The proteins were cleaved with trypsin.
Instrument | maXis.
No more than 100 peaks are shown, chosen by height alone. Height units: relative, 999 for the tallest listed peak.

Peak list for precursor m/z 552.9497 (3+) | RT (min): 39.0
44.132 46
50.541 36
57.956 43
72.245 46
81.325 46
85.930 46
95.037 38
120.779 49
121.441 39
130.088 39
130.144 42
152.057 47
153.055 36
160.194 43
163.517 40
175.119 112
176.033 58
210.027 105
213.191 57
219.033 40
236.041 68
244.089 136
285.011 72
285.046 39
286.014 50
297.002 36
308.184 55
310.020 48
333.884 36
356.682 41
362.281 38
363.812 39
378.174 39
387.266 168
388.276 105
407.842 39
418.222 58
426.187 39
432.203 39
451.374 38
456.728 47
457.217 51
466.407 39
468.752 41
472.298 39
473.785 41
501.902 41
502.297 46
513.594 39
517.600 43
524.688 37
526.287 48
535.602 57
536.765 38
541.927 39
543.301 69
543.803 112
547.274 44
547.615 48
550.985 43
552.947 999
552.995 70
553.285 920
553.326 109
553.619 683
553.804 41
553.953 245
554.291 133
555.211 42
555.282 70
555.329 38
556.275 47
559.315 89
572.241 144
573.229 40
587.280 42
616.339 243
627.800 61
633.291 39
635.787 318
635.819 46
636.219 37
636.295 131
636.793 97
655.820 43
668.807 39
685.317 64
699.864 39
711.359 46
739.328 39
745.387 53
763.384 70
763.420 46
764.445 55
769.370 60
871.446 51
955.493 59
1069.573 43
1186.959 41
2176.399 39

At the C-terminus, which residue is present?
Residue: arginine (R).

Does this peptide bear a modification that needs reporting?
No modifications to list.

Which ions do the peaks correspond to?
mz,ion
175.119,y1
387.266,y3
502.297,y4
559.315,y5
616.339,y6
745.387,y7
543.301,y10^2
244.089,b2
457.217,b4
572.241,b5
685.317,b6
456.728,b8^2
635.787,b12^2
955.493,y9-NH3
763.384,y14-NH3^2
555.211,b5-NH3
739.328,b7-NH3
547.274,precursor-NH3^3
552.947,precursor^3
553.285,precursor^3 isotope
553.619,precursor^3 2nd isotope
553.953,precursor^3 3rd isotope
636.295,b12^2 isotope
636.793,b12^2 2nd isotope

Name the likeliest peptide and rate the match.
{"NEGRDLAREGGDVIR": "99%"}

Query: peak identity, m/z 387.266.
m/z 387.266 is due to y3, that is, the last 3 residues (VIR), charge 1+.

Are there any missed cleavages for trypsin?
2, after R4 and R8.